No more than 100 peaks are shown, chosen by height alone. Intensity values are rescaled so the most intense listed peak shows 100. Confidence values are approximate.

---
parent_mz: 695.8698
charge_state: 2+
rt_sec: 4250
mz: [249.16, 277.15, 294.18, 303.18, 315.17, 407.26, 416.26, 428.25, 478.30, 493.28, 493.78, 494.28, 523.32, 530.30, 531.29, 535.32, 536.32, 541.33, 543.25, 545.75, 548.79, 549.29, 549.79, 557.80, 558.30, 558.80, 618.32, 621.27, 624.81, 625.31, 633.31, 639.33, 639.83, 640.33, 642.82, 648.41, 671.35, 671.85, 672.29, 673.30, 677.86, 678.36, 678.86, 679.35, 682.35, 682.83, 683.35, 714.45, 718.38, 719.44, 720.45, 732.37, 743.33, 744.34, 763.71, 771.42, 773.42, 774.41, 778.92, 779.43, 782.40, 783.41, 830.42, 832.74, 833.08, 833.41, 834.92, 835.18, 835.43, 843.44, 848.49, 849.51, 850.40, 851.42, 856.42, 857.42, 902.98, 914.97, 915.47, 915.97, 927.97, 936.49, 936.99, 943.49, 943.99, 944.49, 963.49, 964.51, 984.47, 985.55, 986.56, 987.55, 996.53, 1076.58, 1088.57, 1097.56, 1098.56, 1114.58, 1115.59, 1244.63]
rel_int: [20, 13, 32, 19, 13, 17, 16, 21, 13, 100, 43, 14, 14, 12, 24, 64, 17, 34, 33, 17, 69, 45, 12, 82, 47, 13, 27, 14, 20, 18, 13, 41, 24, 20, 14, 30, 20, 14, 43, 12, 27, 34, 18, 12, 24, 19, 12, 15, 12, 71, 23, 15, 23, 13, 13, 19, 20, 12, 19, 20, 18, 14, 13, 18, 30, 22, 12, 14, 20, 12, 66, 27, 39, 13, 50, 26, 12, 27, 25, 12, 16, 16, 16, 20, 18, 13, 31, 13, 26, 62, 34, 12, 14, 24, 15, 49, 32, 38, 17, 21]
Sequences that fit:
  LYEHEALGAIFK - 99%
Precursor error: -3.0 ppm
Backbone bonds with an ion: 11 of 11
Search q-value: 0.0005
Observed mass: 1389.725 Da
Annotation: 493.28 [y9²⁺], 557.80 [y10²⁺], 719.44 [y7], 548.79 [y10-H2O²⁺], 848.49 [y8], 535.32 [y5], 985.55 [y9], 856.42 [b7], 1097.56 [b10], 558.30 [y10²⁺ iso1], 549.29 [y10-H2O²⁺ iso1], 493.78 [y9²⁺ iso1], 672.29 [b5], 639.33 [y11²⁺], 1114.58 [y10], 986.56 [y9 iso1], 543.25 [b4], 294.18 [y2], 1098.56 [b10 iso1], 648.41 [y6], 984.47 [b9], 857.42 [b7 iso1], 639.83 [y11²⁺ iso1], 720.45 [y7 iso1], 743.33 [b6], 1244.63 [b11], 249.16 [a2], 640.33 [y11²⁺ iso2], 407.26 [y3], 536.32 [y5 iso1], 1115.59 [y10 iso1], 494.28 [y9²⁺ iso2], 744.34 [b6 iso1], 558.80 [y10²⁺ iso2], 277.15 [b2], 478.30 [y4], 549.79 [y10-H2O²⁺ iso2], 673.30 [b5 iso1]

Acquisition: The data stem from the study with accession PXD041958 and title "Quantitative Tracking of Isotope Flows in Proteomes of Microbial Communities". Chemoautotrophic acid mine drainage biofilms grown in laboratory bioreactors with (15NH4)2SO4 as nitrogen source; whole-cell protein extract digested and analysed by LC-MS/MS on an LTQ Orbitrap Velos with Orbitrap MS2. Digest: trypsin. Acquired on LTQ Orbitrap Velos with CID.